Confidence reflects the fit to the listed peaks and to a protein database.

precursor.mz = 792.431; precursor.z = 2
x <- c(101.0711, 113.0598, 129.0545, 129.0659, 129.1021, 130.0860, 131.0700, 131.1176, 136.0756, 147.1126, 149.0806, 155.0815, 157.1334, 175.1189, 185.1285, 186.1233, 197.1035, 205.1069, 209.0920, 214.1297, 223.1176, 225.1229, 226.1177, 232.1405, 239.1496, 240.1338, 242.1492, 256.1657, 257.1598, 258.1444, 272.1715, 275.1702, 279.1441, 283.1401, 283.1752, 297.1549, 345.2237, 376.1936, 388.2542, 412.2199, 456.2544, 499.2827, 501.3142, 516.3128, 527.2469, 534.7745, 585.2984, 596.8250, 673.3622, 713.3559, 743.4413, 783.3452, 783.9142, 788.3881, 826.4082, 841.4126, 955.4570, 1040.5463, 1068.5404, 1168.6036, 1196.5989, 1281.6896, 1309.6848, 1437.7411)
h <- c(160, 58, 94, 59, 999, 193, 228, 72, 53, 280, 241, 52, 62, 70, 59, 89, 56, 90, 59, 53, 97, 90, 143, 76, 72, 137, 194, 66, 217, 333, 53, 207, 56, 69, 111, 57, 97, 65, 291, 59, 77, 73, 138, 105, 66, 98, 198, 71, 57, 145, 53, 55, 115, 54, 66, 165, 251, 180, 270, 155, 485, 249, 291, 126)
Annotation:
- 101.0711: imm Q
- 129.1021: y1-H2O
- 130.0860: y1-NH3
- 147.1126: y1
- 197.1035: b2-NH3
- 214.1297: b2
- 242.1492: internal LQ
- 257.1598: y2-H2O
- 258.1444: y2-NH3
- 275.1702: y2
- 388.2542: y3
- 456.2544: b4
- 499.2827: y4-NH3
- 516.3128: y4
- 534.7745: b9++
- 585.2984: b5
- 713.3559: b6
- 743.4413: y6
- 783.9142: precursor-NH3++
- 841.4126: b7
- 955.4570: b8
- 1040.5463: a9
- 1068.5404: b9
- 1168.6036: a10
- 1196.5989: b10
- 1281.6896: a11
- 1309.6848: b11
- 1437.7411: b12
Sequence: GRELEQQNLQLQK (confidence 99%)
PTMs: none | Formula: C66H114N22O23 | Monoisotopic mass: 1582.8427 Da | Matched intensity: 66% | Backbone bonds with an ion: 10 of 12 | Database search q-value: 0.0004 | Source protein: Cingulin (Cgn, P59242) | Protein's organism: Mus musculus

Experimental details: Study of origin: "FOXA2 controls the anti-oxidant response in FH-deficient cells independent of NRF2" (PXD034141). organism=Mus musculus. Sample conditions: strain: Fh1fl/fl cell line; material: cells; genotype: wild type (Fh1 floxed); time: 48 hours culture; extract: RIME immunoprecipitation, on-bead tryptic digest. The peptides result from digestion with trypsin. Tandem mass spectra were obtained on Q Exactive HF by means of HCD fragmentation.